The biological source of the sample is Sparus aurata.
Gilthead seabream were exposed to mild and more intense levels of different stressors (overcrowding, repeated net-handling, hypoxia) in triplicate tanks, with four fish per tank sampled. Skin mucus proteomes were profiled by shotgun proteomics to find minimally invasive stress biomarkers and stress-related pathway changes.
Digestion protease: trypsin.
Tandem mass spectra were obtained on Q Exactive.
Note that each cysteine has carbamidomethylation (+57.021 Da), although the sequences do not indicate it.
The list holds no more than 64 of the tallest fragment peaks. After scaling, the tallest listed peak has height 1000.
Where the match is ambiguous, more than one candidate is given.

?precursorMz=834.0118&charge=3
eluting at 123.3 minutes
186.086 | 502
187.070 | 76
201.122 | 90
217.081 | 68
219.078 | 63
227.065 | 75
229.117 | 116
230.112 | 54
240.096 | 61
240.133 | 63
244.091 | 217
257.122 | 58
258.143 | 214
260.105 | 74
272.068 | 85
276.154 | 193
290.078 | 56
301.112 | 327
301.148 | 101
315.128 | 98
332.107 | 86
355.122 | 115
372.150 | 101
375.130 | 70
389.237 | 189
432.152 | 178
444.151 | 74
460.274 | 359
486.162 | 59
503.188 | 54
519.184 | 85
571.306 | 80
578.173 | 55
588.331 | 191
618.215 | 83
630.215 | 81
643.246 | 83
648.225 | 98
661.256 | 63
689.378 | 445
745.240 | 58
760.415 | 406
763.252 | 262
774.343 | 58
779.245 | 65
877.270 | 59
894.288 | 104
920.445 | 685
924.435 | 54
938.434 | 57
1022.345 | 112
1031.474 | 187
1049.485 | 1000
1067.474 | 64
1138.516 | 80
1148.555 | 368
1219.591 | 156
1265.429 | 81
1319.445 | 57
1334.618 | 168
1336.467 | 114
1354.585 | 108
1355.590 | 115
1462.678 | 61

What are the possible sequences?
NADMSEDM[+15.9949]QQDAVECATQALEK
Confidence: 0.99

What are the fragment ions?
y2 at 276.154, y3 at 389.237, y4 at 460.274, y5 at 588.331, y6 at 689.378, y7 at 760.415, y8 at 920.445, y9 at 1049.485, y10 at 1148.555, y11 at 1219.591, y12 at 1334.618, y13 at 1462.678, b2 at 186.086, b3 at 301.112, b4 at 432.152, b5 at 519.184, b6 at 648.225, b7 at 763.252, y2-H2O at 258.143, y5-NH3 at 571.306, y9-H2O at 1031.474, b6-H2O at 630.215, b7-H2O at 745.240, AD internal at 187.070, VE-CO internal at 201.122, SE internal at 217.081, MS internal at 219.078, VE internal at 229.117, TQ internal at 230.112, QD internal at 244.091, QQ internal at 257.122, EC-H2O internal at 272.068, EC internal at 290.078, ATQ internal at 301.148, QDA internal at 315.128, SED internal at 332.107, QQD internal at 372.150

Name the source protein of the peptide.
Dynein light chain (dynll1, A0A671YLY3), residues 10 to 31.

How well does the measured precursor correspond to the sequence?
-2.6 ppm, based on a calculated m/z of 834.0139.

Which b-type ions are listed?
b2, b3, b4, b5, b6 and b7.

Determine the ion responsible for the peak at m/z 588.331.
m/z 588.331 is due to y5, that is, the last 5 residues (QALEK), charge 1+.